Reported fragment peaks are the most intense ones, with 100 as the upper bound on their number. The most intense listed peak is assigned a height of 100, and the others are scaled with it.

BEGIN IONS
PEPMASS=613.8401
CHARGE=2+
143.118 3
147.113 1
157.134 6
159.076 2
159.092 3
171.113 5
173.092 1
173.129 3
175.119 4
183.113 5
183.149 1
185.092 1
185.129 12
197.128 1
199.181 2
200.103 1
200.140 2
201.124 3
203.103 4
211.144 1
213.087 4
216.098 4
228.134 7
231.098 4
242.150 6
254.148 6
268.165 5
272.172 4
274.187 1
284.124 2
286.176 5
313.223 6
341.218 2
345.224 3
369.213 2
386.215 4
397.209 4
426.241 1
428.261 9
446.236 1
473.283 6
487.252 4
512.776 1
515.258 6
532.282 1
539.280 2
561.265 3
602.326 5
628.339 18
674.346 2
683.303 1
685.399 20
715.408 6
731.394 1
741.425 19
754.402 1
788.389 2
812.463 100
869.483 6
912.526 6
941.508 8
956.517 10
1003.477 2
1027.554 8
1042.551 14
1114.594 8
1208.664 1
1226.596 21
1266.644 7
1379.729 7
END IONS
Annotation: {"y1": 175.119, "y2": 274.187, "y3": 345.224, "y4": 473.283, "y5": 602.326, "y6": 715.408, "y7": 812.463, "y8": 941.508, "y9": 1042.551, "b2": 185.129, "b3": 286.176, "b7": 754.402, "y9-H2O²⁺": 512.776, "b3-H2O": 268.165, "b4-H2O": 397.209, "a2": 157.134, "internal AV-CO": 143.118, "internal AV": 171.113, "internal AT": 173.092, "internal PL-CO": 183.149, "internal QA": 200.103, "internal TE-CO": 203.103, "internal PL": 211.144, "internal TE-H2O": 213.087, "internal TE": 231.098, "internal PLEQA": 539.280}
Match: LATEPLEQAVR
Match confidence: 99%
Not ruled out: nothing close
Modified residues: none
Chemical formula: C53H91N15O18
Error: -0.8 ppm
Backbone bonds with an ion: 9 of 10
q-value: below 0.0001
Source protein: Cysteine--tRNA ligase, cytoplasmic (Cars1, Q9ER72)
Residues: 244-254
Protein's organism: Mus musculus

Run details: Origin (species): Mus musculus. Sample details: material: RNA pull-down eluate from differentiated neuronal cell lysate; extract: desthiobiotinylated RNA affinity purification. Proteolysis was carried out with trypsin. Data were collected on Q Exactive HF. The software merged each recognised isotope cluster into one peak at charge 1.